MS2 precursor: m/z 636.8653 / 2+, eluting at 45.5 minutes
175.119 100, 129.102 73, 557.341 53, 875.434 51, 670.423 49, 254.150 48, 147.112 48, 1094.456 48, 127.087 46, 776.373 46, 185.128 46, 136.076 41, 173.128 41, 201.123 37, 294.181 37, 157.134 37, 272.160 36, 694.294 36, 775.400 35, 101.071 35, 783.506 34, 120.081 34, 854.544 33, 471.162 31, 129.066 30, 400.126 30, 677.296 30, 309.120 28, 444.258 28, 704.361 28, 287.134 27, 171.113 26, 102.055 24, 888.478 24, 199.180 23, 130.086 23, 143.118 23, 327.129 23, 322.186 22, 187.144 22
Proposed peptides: {"LASILAATNEAAK": "very likely"}
Modified residues: none; Chemical formula: C55H97N15O19; Mass error: +5.9 ppm; Explained intensity: 33%; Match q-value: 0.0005; Taxon: Phaeodactylum tricornutum
Peak annotations: 147.112 -> y1+, 704.361 -> y7+, 775.400 -> y8+, 888.478 -> y9+, 185.128 -> b2+, 272.160 -> b3+, 129.102 -> y1-H2O+, 130.086 -> y1-NH3+, 201.123 -> y2-NH3+, 254.150 -> b3-H2O+, 157.134 -> a2+, 287.134 -> int(ATN), 102.055 -> Imm-E

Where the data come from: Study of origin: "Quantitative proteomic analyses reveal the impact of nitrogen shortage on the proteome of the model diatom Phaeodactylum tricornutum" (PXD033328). Sample origin: Phaeodactylum tricornutum. Protease for the digest: trypsin. Mass spectrometer Q Exactive HF, fragmentation HCD.